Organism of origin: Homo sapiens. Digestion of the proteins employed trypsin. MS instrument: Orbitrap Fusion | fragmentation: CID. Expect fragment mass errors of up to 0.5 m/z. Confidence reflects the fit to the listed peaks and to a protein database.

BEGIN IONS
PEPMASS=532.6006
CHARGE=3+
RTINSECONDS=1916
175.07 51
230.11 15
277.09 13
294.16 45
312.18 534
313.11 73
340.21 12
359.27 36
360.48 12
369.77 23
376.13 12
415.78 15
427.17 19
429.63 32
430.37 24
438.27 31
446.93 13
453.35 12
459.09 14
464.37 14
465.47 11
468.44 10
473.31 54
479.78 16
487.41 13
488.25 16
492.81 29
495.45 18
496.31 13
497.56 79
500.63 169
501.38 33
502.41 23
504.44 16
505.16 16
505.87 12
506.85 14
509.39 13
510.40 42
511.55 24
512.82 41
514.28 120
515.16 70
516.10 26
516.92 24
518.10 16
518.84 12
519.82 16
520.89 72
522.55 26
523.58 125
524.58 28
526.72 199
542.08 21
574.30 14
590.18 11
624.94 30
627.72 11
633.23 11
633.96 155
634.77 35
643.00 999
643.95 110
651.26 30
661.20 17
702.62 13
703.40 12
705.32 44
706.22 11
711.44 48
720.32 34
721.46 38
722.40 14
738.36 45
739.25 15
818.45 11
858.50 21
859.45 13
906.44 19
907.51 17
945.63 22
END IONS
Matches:
#1 (+229.16)-GTVSFHSHSDHR (99%)
Modified residues: a TMT 6/10/11-plex tag on the N-terminus
Formula: C65[13C]4H103N22[15N]O21
Intensity explained: 59%
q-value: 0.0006
Source protein: Cold shock domain-containing protein E1 (CSDE1, O75534)
Residues: 416-427
Organism: Homo sapiens
Neutral mass: 1594.780 Da
Residues whose order the peaks leave open: G1-F5, S9-D10
Annotated peaks: 175.07 is y1; 294.16 is y2-H2O; 312.18 is y2; 369.77 is y6²⁺; 438.27 is y7²⁺; 473.31 is b7²⁺; 514.28 is y4; 526.72 is prec-H2O³⁺; 633.96 is b10-H2O²⁺; 643.00 is b10²⁺; 651.26 is y5; 711.44 is b11²⁺; 720.32 is y6-H2O; 721.46 is b5; 722.40 is b5 13C; 738.36 is y6; 739.25 is y6 13C; 858.50 is b6; 859.45 is b6 13C; 945.63 is b7